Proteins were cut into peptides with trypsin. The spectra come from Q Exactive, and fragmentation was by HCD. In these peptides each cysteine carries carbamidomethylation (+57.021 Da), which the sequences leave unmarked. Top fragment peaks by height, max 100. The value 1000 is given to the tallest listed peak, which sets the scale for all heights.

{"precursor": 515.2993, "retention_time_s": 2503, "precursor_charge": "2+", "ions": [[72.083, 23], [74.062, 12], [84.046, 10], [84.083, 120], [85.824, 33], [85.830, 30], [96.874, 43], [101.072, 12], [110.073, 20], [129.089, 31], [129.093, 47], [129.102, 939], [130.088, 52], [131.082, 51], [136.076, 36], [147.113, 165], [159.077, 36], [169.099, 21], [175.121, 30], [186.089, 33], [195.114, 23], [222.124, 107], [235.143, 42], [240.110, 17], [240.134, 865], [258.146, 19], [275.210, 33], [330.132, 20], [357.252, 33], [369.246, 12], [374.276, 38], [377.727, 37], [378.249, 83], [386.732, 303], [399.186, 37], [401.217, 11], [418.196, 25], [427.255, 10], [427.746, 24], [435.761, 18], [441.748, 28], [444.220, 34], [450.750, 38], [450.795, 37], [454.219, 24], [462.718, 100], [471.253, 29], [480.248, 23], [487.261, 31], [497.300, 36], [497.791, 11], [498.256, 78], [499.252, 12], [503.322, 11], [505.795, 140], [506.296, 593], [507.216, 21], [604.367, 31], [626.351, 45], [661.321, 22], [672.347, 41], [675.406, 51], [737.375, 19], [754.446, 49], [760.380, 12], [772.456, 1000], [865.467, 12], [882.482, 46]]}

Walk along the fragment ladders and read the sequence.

The uncharged mass of the precursor at m/z 515.2993 (2+) is 1028.584 Da.

Take water plus a proton (19.018) as the start and read the y series from the C-terminus:
y1 147.113: +128.095 = K
y2 275.210: +128.097 = K
y3 374.276: +99.066 = V
y4 503.322: +129.046 = E
y5 604.367: +101.045 = T
y6 675.406: +71.039 = A
y7 772.456: +97.050 = P
From the last y ion to the whole peptide (MH+): 257.14 = maybe A + W, or E + K, or R + T; order not shown

That gives <257.14>PATEVKK; these steps do not settle the rest.

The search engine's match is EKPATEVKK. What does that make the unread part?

- EK: calculated 257.138, observed 257.14
Whole peptide: calculated 1028.587 Da, measured 1028.584.

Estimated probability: 0.99
Ion assignments:
y1	147.113
y2	275.210
y3	374.276
y4	503.322
y5	604.367
y6	675.406
y7	772.456
y7²⁺	386.732
b2	258.146
y1-H2O	129.102
y1-NH3	130.088
y3-NH3	357.252
y7-H2O	754.446
y7-H2O²⁺	377.727
b2-H2O	240.134
prec-H2O²⁺	506.296
int PA	169.099
int PATE	399.186
int PATEV	498.256
int PATEVK	626.351
imm V	72.083